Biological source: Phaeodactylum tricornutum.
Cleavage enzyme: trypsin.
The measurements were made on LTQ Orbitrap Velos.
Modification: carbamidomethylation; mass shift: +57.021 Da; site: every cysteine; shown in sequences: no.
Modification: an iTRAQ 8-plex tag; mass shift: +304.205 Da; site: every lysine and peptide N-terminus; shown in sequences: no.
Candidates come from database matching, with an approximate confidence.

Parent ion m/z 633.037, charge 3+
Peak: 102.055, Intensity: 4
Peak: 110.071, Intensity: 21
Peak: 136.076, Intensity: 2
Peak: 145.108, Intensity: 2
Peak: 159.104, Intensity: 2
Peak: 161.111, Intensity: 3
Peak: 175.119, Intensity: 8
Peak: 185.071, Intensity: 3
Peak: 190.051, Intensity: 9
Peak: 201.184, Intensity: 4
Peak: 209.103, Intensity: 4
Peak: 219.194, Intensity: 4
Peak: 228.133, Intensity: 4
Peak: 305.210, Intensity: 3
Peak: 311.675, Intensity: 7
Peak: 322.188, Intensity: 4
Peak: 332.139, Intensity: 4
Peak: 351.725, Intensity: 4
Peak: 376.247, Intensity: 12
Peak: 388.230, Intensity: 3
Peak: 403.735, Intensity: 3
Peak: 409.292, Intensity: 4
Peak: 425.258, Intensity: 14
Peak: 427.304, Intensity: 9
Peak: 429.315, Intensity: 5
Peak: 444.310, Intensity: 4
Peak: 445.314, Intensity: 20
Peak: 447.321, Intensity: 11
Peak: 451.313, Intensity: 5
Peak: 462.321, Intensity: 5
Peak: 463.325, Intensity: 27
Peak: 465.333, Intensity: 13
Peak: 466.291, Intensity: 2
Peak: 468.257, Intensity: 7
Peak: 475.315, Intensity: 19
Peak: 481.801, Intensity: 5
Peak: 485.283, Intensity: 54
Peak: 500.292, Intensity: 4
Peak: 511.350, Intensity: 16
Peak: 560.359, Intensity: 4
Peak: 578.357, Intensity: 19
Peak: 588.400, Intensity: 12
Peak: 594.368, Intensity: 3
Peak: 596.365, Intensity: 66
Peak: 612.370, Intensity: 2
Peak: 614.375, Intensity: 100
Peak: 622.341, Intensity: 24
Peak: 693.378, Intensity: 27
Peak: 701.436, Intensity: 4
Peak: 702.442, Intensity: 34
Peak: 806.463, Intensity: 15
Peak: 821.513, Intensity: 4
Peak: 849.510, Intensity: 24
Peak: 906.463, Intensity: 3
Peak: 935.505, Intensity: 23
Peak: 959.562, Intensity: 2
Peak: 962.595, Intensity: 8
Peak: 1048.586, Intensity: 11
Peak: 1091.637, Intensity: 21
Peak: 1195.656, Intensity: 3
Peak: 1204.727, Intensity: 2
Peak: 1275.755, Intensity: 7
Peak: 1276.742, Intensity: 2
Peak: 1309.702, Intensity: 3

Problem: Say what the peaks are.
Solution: y1 (175.119), y4 (388.230), y5 (485.283), y6 (622.341), y6^2 (311.675), y7 (693.378), y8 (806.463), y8^2 (403.735), y9 (935.505), y9^2 (468.257), y10 (1048.586), y11 (1195.656), y12 (1309.702), b1 (376.247), b2 (475.315), b3 (588.400), b4 (702.442), b5 (849.510), b6 (962.595), b7 (1091.637), b8 (1204.727), b9 (1275.755), a2 (447.321), a5 (821.513), int AH (209.103), int LN (228.133), int IAH (322.188), imm(E) (102.055), imm(H) (110.071), cleaved tag (305.210)

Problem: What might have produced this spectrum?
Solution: AVLNFLEIAHPAAAR
Probability correct: 0.99
Other candidates: n/a

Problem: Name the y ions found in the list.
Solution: y1, y4, y5, y6, y7, y8, y9, y10, y11 and y12.

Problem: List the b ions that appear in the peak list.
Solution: b1, b2, b3, b4, b5, b6, b7, b8 and b9.

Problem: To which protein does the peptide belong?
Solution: Carbohydrate kinase PfkB domain-containing protein (PTTT1_LOCUS51818, A0A8J9TZ84), residues 234 to 248.

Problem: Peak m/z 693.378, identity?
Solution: The peak at m/z 693.378 is assigned to y7, which represents the last 7 residues (AHPAAAR), charge 1+.